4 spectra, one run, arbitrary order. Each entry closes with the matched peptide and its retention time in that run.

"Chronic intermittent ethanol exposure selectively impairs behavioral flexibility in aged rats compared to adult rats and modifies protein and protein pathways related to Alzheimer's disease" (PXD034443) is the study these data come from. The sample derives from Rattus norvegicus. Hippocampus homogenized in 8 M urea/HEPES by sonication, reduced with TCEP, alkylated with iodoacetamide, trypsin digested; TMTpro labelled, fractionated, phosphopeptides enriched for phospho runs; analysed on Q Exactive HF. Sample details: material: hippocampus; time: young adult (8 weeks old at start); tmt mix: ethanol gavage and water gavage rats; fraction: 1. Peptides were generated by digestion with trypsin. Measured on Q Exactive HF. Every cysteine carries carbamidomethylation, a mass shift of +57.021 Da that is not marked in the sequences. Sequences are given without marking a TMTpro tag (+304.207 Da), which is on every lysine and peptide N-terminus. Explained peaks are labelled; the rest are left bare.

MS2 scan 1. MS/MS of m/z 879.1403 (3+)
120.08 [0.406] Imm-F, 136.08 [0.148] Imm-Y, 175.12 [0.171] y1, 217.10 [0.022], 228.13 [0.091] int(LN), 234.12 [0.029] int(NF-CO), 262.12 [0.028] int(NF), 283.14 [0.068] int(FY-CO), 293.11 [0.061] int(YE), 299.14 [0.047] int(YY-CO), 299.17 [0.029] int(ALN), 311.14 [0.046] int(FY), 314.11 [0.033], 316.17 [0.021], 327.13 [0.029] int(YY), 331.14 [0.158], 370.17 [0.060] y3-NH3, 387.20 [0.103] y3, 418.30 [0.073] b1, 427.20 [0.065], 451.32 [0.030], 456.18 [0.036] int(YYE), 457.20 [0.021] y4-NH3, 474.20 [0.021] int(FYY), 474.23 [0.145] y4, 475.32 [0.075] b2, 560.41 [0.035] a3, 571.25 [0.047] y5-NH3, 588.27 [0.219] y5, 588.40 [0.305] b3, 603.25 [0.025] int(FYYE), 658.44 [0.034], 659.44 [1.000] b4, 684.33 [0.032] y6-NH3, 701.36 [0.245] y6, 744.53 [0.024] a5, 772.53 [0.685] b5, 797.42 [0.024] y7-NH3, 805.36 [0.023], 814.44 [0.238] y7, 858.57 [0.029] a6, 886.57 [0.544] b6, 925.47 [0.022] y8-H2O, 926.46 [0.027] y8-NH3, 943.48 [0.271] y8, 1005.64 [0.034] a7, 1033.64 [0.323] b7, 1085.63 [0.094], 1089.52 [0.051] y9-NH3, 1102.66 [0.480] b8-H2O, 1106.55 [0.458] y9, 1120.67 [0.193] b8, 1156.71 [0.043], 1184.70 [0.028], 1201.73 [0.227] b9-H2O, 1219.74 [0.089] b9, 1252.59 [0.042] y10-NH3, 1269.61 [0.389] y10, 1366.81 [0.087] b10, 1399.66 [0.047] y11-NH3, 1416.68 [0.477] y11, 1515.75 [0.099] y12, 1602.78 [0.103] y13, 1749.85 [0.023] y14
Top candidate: LGLALNFSVFYYEILNSPDR
Confidence: very strong
Eluted at 108.0 min

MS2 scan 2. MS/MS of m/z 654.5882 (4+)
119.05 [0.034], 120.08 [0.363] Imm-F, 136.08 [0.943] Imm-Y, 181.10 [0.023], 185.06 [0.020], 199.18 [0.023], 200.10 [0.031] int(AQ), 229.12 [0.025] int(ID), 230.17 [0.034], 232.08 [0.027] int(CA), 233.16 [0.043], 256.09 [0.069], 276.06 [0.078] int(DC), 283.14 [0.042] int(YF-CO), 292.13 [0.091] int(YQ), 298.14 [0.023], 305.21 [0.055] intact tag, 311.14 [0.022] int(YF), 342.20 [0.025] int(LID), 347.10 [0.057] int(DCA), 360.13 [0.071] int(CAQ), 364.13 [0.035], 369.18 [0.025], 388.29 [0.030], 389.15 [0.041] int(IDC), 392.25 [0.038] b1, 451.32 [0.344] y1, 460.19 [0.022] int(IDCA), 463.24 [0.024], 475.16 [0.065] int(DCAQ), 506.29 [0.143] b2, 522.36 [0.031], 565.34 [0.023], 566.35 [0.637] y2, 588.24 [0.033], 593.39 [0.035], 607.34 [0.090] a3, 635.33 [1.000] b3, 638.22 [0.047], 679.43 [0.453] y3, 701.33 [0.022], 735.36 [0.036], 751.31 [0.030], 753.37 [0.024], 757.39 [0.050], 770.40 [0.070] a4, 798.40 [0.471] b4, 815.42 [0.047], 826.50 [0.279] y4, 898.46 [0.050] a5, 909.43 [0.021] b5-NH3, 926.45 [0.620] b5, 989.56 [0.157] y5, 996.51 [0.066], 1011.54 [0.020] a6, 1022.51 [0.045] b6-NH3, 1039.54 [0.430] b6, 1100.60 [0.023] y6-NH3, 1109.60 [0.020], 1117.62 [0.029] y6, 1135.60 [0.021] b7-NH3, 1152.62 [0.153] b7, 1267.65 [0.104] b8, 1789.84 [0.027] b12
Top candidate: SNEYQLIDCAQYFLDK
Confidence: very strong
Eluted at 102.5 min

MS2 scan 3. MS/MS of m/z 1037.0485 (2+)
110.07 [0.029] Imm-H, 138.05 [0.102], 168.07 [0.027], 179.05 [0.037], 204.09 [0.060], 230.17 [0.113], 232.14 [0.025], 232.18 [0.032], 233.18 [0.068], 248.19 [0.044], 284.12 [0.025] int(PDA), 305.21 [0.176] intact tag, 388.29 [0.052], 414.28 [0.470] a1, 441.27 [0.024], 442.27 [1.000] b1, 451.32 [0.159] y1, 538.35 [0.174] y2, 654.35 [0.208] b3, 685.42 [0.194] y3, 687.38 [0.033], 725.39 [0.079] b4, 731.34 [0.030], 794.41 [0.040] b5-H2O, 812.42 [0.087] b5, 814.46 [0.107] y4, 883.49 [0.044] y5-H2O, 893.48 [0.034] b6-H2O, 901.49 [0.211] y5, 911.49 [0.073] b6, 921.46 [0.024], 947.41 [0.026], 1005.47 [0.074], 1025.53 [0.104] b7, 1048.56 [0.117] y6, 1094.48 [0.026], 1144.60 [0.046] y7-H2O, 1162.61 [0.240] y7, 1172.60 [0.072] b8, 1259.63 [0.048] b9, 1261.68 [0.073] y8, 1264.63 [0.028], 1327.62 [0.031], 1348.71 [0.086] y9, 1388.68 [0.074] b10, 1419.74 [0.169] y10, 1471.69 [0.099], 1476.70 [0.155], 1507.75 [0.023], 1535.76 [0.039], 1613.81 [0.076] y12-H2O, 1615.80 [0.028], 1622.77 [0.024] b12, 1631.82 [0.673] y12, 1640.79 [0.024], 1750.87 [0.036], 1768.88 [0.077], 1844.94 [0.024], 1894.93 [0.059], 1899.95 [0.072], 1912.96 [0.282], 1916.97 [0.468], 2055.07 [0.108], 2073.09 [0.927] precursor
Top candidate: HPDASVNFSEFSK
Confidence: very strong
Eluted at 66.8 min

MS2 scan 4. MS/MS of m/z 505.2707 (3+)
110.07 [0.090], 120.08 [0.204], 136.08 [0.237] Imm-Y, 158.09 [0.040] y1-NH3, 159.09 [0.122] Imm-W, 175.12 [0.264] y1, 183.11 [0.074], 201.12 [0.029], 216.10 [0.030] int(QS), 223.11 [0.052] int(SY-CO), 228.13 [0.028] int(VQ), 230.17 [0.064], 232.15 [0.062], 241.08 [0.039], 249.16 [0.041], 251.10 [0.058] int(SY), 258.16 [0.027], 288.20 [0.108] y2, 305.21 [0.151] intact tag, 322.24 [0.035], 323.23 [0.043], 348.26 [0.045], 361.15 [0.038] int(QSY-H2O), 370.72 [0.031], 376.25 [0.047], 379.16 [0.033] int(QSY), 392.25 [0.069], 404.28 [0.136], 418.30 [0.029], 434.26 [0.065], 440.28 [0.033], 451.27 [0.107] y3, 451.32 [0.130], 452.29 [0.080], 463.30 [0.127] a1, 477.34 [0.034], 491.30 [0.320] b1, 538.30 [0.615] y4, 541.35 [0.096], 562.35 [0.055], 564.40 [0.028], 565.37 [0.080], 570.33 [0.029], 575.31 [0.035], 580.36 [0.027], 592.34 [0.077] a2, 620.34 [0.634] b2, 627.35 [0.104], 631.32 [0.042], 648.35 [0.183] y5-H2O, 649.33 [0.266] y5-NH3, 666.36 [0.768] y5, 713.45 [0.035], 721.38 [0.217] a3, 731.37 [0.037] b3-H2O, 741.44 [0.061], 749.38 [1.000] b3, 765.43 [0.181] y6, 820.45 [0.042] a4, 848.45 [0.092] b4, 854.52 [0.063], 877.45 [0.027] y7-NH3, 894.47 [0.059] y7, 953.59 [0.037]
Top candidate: WEEVQSYIR
Confidence: very strong
Eluted at 83.3 min